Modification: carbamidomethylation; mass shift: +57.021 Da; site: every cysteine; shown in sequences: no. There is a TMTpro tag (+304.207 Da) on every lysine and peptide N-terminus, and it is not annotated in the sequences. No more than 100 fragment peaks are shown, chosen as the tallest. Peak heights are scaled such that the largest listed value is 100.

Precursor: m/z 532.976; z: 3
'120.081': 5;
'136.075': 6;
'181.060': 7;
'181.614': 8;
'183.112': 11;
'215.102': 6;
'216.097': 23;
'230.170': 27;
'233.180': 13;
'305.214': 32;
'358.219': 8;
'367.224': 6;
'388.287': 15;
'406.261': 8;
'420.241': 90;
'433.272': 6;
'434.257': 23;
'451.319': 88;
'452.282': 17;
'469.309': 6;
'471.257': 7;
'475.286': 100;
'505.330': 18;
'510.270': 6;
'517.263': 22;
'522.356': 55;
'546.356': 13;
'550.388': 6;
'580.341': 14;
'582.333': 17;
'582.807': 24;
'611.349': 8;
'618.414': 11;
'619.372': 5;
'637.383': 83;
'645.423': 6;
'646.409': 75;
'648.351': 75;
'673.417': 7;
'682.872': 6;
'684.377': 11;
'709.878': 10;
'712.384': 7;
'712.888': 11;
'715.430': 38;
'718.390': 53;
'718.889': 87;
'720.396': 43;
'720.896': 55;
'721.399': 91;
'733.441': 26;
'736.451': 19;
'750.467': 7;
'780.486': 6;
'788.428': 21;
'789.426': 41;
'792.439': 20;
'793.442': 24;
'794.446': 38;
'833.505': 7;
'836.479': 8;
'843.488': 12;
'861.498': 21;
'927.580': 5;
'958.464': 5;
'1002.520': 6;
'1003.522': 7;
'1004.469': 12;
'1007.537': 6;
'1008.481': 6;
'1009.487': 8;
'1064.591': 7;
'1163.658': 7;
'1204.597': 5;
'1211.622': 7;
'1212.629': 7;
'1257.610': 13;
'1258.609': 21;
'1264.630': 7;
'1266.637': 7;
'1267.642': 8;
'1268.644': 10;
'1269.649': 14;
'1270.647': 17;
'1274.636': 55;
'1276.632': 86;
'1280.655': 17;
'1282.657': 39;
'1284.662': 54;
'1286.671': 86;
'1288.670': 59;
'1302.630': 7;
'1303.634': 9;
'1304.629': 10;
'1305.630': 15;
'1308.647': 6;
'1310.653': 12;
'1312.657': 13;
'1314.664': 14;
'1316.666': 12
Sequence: no confident match
Observed mass: 1595.906 Da

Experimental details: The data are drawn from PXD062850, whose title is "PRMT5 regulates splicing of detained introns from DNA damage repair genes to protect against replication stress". The sample was prepared from Homo sapiens. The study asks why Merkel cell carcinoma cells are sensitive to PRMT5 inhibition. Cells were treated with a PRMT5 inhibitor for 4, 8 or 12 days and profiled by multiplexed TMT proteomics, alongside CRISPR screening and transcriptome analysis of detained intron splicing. Protein cleavage by trypsin. The mass spectrometer used was Orbitrap Eclipse, with HCD as the fragmentation method.